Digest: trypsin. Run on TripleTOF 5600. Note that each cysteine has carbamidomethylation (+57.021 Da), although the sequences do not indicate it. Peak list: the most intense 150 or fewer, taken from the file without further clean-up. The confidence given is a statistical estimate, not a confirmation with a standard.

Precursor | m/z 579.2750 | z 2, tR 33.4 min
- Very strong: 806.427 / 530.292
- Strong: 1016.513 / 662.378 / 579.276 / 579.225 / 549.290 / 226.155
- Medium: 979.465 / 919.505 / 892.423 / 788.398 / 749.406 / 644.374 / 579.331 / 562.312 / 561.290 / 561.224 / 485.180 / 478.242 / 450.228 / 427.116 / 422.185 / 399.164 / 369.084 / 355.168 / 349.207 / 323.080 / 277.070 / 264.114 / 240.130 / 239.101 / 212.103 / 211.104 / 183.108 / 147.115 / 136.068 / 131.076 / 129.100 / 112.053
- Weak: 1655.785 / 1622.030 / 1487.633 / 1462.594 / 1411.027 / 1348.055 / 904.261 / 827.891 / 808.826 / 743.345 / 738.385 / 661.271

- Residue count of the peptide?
  11 residues.

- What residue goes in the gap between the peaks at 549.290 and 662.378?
  Peak-to-peak difference 113.088; matches leucine or isoleucine (L/I), residue mass 113.084.

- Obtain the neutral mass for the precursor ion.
  The m/z less the proton mass (1.00728), all multiplied by 2, is 1156.535 Da.

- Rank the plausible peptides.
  {"AS(ph)IGSLAETTK": "99%"}

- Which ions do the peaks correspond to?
  y(1) (147.115) | y(3) (349.207) | y(4) (478.242) | parent-H3PO4^2 (530.292) | y(5) (549.290) | parent^2 (579.276) | y(6)-H2O (644.374) | y(6) (662.378) | y(7) (749.406) | y(8) (806.427) | y(9) (919.505)

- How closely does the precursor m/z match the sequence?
  Taking 579.2761 as the calculated m/z, the error equals -1.9 ppm.

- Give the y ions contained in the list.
  y1, y3, y4, y5, y6, y7, y8 and y9.